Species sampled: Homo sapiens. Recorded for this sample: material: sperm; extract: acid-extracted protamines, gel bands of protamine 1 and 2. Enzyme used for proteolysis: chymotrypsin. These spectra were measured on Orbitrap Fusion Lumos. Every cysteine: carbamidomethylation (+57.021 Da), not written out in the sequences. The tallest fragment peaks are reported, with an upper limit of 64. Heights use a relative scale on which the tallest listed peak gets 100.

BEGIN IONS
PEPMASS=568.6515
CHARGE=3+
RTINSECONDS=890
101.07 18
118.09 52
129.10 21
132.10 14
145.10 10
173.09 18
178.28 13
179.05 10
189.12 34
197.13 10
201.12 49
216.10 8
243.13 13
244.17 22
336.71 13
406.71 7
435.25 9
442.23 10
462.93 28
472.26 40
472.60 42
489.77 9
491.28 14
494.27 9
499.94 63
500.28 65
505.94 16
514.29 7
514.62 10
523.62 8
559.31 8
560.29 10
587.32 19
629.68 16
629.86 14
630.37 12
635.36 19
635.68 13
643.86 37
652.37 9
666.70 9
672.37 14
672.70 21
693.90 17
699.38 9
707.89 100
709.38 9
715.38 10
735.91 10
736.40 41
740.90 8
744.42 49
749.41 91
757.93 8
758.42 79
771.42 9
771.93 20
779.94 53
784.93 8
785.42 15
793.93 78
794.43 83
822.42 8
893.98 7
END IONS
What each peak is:
* 118.09 = y1
* 189.12 = y2
* 559.31 = y10 2+
* 587.32 = b5
* 643.86 = b11 2+
* 707.89 = b12 2+
* 758.42 = b13 2+
* 793.93 = b14 2+
* 699.38 = b12-NH3 2+
* 749.41 = b13-H2O 2+
* 784.93 = b14-H2O 2+
* 785.42 = b14-NH3 2+
* 101.07 = Imm-Q
* 794.43 = b14 2+ isotope
Peptide: NKRSTITSREIQTAV (0.90)
Intensity explained: 41% | Cleavage: one end was not made by the enzyme | Order not shown by the fragments: N1-T5, I6-I11